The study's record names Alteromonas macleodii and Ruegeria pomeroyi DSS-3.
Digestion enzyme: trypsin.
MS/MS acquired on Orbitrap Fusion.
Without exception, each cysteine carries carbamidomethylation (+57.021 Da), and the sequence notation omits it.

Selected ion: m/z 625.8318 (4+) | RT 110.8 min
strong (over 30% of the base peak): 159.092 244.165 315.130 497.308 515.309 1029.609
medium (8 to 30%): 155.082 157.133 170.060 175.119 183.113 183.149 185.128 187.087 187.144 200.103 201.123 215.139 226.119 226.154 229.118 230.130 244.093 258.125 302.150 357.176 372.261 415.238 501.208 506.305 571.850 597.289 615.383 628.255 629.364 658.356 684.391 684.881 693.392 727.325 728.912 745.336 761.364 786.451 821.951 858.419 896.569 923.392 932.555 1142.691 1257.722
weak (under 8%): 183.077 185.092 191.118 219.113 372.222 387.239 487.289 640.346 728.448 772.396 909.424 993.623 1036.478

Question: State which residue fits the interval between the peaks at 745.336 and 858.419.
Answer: A residue mass of 113.084, that of leucine or isoleucine (L/I), matches the observed gap of 113.083.

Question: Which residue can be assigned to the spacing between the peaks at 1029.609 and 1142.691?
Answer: Observed difference: 113.082. Matching residue: leucine or isoleucine (L/I). Residue mass: 113.084.

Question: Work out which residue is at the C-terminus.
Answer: Lysine, written K.

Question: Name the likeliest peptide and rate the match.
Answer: LDASDGSVIWAQDLPGFIKDKPK
Confidence in the match: 0.99

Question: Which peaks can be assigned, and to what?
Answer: Imm-W (159.092), y9 (1029.609), internal AQD (315.130), y9^2 (515.309), y2 (244.165), y13^2 (728.912), b2 (229.118), y12-NH3^2 (684.881), a2 (201.123), b8-H2O (727.325), internal QD (244.093), y14^2 (821.951), b8 (745.336), y12^2 (693.392), internal AQ (200.103), internal PGF (302.150), y10^2 (571.850), y3 (372.261), b7-H2O (628.255), y11^2 (629.364), internal QDL (357.176), y5 (615.383), y2-H2O (226.154), y9-H2O^2 (506.305), y8 (932.555), internal WA-CO (230.130), y11 (1257.722), internal WA (258.125), y12-H2O^2 (684.391), b9 (858.419), y10 (1142.691), internal WAQD (501.208), internal PGFIKD (658.356), internal PG (155.082), internal KDK (372.222), y4 (487.289)